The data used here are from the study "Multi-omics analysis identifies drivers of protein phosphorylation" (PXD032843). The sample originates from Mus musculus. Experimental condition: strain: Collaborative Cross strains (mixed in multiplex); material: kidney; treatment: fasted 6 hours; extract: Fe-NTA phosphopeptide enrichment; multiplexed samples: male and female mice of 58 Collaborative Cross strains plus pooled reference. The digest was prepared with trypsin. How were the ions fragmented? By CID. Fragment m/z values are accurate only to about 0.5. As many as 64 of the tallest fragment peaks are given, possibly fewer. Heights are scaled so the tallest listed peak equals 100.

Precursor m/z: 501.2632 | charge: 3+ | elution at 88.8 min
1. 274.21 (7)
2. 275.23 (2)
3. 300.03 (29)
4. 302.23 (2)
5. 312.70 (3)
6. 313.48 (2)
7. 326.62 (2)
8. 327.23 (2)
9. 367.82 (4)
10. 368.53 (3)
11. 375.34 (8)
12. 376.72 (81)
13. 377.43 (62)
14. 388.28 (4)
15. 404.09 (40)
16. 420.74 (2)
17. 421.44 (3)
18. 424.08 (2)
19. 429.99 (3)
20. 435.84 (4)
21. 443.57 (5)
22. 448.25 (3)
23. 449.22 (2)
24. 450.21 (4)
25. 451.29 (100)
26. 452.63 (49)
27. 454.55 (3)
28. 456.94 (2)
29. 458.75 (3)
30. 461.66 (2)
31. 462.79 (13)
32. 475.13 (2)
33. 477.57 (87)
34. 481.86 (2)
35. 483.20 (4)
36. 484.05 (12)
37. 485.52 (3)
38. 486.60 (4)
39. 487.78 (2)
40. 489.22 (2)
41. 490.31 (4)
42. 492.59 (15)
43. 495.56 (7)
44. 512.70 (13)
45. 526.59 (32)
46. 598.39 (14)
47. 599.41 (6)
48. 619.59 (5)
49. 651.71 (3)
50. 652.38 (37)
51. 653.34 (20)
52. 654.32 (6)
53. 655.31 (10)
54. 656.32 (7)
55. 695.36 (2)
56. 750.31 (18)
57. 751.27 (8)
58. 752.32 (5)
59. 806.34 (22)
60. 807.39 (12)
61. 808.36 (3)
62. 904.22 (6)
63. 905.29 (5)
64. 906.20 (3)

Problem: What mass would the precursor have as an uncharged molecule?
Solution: 1500.768 Da; that is (m/z − 1.00728) times 3.

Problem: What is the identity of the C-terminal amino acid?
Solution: It is lysine (K).

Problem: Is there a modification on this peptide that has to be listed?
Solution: Yes, report a TMTpro tag on the N-terminus, phosphorylation on S2 and a TMTpro tag on K7.

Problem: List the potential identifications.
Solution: (tmtpro)-FS(ph)MPGFK(tmtpro)
How sure: 99%

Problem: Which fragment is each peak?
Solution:
300.03: y2++
375.34: b4-H3PO4++
376.72: y4++
404.09: b5-H3PO4++
451.29: y1+
452.63: b5++
477.57: b6-H3PO4++
526.59: b6++
598.39: y2+
599.41: y2+ isotope
652.38: b3-H3PO4+
653.34: b3-H3PO4+ isotope
655.31: y3+
750.31: b3+
751.27: b3+ isotope
806.34: b5-H3PO4+
807.39: b5-H3PO4+ isotope

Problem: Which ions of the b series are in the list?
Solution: b3, b5 and b6.

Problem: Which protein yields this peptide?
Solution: AHNAK nucleoprotein (Ahnak, E9Q616), residues 1261 to 1267.

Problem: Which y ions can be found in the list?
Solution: y1, y2, y3 and y4.

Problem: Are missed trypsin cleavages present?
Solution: The peptide contains none.